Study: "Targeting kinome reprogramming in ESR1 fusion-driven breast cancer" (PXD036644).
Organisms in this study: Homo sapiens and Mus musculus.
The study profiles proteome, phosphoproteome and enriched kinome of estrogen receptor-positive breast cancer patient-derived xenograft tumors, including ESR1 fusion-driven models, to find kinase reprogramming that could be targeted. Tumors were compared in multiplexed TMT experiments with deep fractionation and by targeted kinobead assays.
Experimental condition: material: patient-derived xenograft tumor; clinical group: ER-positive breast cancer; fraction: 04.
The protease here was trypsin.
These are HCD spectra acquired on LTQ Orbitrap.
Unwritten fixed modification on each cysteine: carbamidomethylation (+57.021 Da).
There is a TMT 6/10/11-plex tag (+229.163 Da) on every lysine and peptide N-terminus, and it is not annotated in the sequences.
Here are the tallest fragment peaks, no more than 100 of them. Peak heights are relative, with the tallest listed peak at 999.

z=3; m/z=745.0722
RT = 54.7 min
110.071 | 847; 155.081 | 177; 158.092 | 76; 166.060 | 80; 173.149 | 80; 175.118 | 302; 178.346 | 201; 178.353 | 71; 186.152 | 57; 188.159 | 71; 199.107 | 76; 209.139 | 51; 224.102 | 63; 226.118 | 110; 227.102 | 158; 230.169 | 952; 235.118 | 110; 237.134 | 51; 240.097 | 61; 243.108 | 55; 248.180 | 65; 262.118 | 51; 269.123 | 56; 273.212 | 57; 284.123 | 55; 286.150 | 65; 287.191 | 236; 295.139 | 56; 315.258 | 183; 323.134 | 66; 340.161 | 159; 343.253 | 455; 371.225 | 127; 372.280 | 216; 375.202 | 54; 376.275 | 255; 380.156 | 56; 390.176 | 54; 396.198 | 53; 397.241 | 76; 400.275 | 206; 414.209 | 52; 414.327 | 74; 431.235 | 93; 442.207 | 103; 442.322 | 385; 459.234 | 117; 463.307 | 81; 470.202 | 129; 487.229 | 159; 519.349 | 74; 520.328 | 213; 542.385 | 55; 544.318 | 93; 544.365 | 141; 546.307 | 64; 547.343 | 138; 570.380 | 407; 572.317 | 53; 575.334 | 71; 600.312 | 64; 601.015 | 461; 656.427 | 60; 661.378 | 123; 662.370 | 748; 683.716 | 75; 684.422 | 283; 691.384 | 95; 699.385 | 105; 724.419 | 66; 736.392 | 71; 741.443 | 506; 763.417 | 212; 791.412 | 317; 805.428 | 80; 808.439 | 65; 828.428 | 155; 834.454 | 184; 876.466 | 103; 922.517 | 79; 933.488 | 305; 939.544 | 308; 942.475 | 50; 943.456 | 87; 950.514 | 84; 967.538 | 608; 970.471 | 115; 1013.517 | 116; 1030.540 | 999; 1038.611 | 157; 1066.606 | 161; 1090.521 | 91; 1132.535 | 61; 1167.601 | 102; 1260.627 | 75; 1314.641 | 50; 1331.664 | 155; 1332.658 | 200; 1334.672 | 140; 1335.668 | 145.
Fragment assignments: y1 +R = 175.118 | y3 +QQ = 431.235 | y4 +I = 544.318 | y5 +F = 691.384 | y6 +N = 805.428 | y7 +A = 876.466 | y8 +G = 933.488 | y9 +P = 1030.540 | y10 +H = 1167.601 | b1 +L = 343.253 | b2 +V = 442.322 | b3 +Q = 570.380 | b4 +N = 684.422 | b5 +G = 741.443 | b7 +PE = 967.538 | b8 +V = 1066.606 | y1-NH3 = 158.092 | y2-NH3 = 286.150 | y3-NH3 = 414.209 | y9-NH3 = 1013.517 | b5-NH3 = 724.419 | b7-NH3 = 950.514 | a1 = 315.258 | a2 = 414.327 | a3 = 542.385 | a4 = 656.427 | a7 = 939.544 | a8 = 1038.611 | int GP = 155.081 | int PE-CO = 199.107 | int VH-CO = 209.139 | int PGA = 226.118 | int PE = 227.102 | int HP = 235.118 | int VH = 237.134 | int QN = 243.108 | int NF = 262.118 | int NGP = 269.123 | int GPE = 284.123 | int PGAN = 340.161 | int NFI = 375.202 | int GANF = 390.176 | int PGANF = 487.229 | int PGANFI = 600.312 | immonium H = 110.071 | intact tag = 230.169
Top hit: LVQNGPEVHPGANFIQQR
How sure: 99%
Modifications: only the fixed ones
Molecular formula: C96[13C]4H158N29[15N]O28
Calculated mass: 2232.1966 Da
Mass error: -0.8 ppm
Intensity explained: 57%
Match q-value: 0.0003
Measured neutral mass: 2232.195 Da